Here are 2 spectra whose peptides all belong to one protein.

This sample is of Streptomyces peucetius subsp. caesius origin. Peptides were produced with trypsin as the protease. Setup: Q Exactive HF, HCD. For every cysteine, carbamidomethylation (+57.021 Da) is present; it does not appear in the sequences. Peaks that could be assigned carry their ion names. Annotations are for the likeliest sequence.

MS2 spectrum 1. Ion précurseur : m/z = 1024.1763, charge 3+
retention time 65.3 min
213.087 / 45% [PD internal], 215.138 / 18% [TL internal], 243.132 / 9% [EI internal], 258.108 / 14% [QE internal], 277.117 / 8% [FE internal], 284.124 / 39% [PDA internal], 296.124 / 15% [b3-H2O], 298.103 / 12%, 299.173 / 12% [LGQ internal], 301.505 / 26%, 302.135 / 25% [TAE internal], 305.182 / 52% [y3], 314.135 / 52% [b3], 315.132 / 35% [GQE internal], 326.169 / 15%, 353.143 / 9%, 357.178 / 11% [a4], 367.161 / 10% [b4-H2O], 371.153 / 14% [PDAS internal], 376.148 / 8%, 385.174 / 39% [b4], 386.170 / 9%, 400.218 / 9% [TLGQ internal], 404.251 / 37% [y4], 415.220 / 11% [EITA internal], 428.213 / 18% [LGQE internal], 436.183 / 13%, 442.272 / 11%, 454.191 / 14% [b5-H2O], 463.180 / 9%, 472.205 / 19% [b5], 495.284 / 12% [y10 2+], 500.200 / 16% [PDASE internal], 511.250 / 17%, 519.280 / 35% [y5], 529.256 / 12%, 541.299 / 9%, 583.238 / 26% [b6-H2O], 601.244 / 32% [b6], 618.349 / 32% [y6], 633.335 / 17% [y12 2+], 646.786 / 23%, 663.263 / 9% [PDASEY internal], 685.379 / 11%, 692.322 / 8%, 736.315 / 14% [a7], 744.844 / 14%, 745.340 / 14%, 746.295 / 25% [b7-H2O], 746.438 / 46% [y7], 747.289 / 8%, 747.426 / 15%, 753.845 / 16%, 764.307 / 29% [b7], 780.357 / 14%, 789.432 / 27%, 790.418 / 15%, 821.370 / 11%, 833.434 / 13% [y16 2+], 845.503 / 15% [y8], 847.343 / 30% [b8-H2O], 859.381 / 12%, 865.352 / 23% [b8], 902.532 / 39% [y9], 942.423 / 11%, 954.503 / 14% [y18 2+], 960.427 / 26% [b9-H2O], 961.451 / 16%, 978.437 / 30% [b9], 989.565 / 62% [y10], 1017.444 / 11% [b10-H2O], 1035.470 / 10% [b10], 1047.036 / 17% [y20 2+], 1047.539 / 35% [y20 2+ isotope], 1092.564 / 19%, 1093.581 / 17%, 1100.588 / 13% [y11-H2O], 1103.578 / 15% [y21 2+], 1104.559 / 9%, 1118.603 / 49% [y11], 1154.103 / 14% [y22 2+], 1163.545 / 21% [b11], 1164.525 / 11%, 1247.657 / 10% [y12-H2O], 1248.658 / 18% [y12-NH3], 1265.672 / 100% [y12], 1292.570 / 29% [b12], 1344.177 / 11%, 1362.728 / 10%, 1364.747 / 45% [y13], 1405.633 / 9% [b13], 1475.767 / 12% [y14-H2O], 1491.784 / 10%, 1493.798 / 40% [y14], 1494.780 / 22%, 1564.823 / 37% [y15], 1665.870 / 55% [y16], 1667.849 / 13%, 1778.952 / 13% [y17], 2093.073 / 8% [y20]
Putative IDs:
#1 TPDASEYTLGQEITAEVFESGVKVDVTGK 98%

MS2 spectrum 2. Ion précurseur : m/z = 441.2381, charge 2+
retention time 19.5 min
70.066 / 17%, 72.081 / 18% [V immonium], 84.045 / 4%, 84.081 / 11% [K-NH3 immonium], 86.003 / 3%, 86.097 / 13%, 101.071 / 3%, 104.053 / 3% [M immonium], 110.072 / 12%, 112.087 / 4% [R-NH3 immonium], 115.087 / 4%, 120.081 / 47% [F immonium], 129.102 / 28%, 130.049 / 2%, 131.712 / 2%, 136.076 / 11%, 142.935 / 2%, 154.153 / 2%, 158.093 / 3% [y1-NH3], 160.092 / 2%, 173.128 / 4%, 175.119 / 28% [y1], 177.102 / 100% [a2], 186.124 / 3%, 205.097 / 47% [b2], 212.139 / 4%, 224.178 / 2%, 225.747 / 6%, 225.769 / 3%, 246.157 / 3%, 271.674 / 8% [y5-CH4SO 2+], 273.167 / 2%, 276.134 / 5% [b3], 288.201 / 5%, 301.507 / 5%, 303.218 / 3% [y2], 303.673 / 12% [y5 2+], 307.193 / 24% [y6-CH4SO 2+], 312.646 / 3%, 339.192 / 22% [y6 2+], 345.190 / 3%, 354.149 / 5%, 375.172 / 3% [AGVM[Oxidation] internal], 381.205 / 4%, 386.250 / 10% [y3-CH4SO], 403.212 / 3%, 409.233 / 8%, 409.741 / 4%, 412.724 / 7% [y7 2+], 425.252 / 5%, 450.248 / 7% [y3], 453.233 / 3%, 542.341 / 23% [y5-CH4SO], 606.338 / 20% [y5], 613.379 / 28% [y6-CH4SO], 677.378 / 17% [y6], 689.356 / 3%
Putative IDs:
#1 GFAGVM[Oxidation]KR 99%

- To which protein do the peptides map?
  Large ribosomal subunit protein uL3 (rplC, A0ABY6IA71).

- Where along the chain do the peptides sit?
  TPDASEYTLGQEITAEVFESGVKVDVTGK (88-116), GFAGVMKR (121-128).

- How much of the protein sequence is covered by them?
  Coverage 17% (37/214 residues).